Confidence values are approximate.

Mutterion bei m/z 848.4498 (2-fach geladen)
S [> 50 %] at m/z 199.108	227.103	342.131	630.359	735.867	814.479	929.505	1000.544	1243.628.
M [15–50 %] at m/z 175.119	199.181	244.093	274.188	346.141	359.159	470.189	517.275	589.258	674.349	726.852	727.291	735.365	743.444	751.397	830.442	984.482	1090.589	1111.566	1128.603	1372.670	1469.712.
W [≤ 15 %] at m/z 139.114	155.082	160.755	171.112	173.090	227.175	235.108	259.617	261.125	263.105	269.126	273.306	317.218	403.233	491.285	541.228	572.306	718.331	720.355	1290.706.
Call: LLPDDQAEALLNEVR
ID confidence: confident, 99%
Mods: none | Mass error: +0.7 ppm | Intensity explained: 36% | Backbone bonds with an ion: 9 of 14 | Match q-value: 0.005 | Measured neutral mass: 1694.885 Da
Annotation: 175.119 is y1, 199.181 is a2, 227.175 is b2, 274.188 is y2, 403.233 is y3, 517.275 is y4, 630.359 is y5, 726.852 is y13-NH3 2+, 735.365 is y13 2+, 735.867 is y13 2+ iso1, 743.444 is y6, 814.479 is y7, 1372.670 is y12, 1469.712 is y13

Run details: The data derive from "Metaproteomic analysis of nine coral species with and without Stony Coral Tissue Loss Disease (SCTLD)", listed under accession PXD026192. Recorded for this sample: organism: Pseudodiploria strigosa; material: coral nubbin (tissue with skeleton). Proteins were digested with trypsin. Measured on Orbitrap Fusion Lumos.